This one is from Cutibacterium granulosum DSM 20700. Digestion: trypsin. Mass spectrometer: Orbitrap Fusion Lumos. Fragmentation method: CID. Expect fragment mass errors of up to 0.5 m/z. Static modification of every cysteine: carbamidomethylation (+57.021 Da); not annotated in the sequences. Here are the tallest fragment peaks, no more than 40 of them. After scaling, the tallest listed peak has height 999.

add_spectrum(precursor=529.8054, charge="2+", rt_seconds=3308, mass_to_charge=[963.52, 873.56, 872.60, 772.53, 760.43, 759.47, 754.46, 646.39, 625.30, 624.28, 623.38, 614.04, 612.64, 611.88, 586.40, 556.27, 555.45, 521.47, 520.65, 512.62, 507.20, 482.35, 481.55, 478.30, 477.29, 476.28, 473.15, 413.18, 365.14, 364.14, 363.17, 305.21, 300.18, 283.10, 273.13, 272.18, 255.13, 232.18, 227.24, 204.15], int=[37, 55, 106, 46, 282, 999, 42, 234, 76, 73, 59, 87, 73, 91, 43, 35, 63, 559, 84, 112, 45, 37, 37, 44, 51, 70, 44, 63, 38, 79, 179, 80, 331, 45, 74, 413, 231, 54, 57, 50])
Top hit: WLLNNLTGK
Reliability: 0.99
Monoisotopic mass: 1057.5920 Da; Precursor error: +4.0 ppm; Matched intensity: 55%; Backbone bonds with an ion: 5 of 8; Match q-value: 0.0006; Residues whose order the peaks leave open: N4-L6, G8-K9
Fragment ions:
y2: 204.15
a2: 272.18
b2: 300.18
y3: 305.21
b3: 413.18
precursor-H2O(2+): 520.65
b5-H2O: 623.38
b5-NH3: 624.28
y6: 646.39
b6: 754.46
y7: 759.47
y7 M+1: 760.43
y8: 872.60
y8 M+1: 873.56